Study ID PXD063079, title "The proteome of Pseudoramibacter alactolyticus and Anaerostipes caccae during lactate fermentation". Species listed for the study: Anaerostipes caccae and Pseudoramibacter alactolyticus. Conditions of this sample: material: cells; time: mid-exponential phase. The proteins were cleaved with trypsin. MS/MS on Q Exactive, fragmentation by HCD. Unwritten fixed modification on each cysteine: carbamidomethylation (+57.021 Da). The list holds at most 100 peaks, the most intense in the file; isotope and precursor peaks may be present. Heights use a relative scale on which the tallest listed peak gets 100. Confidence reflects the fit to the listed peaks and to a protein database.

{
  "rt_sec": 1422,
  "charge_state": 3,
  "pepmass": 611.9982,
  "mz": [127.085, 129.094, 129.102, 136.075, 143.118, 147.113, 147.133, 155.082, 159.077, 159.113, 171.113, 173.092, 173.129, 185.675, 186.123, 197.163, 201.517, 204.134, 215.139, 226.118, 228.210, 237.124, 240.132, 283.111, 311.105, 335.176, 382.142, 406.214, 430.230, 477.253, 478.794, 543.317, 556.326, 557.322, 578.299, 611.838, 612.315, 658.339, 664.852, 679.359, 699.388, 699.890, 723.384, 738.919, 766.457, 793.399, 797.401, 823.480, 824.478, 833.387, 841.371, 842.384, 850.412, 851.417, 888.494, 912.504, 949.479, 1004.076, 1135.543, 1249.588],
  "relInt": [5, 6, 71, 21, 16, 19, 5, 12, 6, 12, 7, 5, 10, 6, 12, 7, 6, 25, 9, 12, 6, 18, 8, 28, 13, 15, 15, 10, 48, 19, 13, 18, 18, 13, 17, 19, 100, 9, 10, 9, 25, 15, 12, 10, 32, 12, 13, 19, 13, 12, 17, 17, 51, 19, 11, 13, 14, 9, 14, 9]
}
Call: KITDKLDAVGNTTAAMGK
Estimated confidence: 99%
PTMs: none
Molecular formula: C77H136N22O27S
Theoretical neutral mass: 1832.9666 Da
Error: +3.4 ppm
Intensity explained: 31%
Cleavages seen: 10 of 17
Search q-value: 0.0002
From protein: Putative K(+)-stimulated pyrophosphate-energized sodium pump (hppA, B0M926)
Position in protein: 446-463
Precursor neutral mass: 1832.973 Da
Peak labels: y1-H2O (129.10) | y1 (147.11) | y2-H2O (186.12) | y2 (204.13) | y3 (335.18) | y4 (406.21) | y5 (477.25) | y6 (578.30) | y8 (793.40) | y9-NH3 (833.39) | y9 (850.41) | y9 iso1 (851.42) | y10 (949.48) | y12 (1135.54)